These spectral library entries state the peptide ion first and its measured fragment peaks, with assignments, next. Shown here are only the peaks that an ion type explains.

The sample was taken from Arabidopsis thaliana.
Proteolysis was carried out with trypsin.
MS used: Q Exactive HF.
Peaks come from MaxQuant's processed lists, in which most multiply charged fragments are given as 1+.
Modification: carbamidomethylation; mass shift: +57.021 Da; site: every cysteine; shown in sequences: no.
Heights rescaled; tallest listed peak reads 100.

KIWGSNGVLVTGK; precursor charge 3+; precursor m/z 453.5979
129.102;46 "y1-H2O",
130.086;6 "y1-NH3",
147.113;19 "y1",
157.097;2 "internal GV",
159.092;10 "W immonium",
185.165;26 "internal VL-CO",
186.124;7 "y2-H2O",
204.134;31 "y2",
213.159;17 "internal VL",
242.186;7 "b2",
259.171;9 "y5²⁺",
287.171;2 "y3-H2O",
316.125;3 "internal GSNG",
386.241;5 "y4-H2O",
404.250;50 "y4",
428.264;5 "b3",
485.284;3 "b4",
517.334;100 "y5",
554.306;5 "b5-H2O",
616.395;2 "y6",
673.424;6 "y7",
686.363;3 "b6",
715.389;6 "a7",
725.367;6 "b7-H2O",
726.352;8 "b7-NH3",
743.384;59 "b7",
825.429;9 "b8-NH3",
842.447;11 "b8",
955.537;3 "b9"
Estimated confidence: 0.99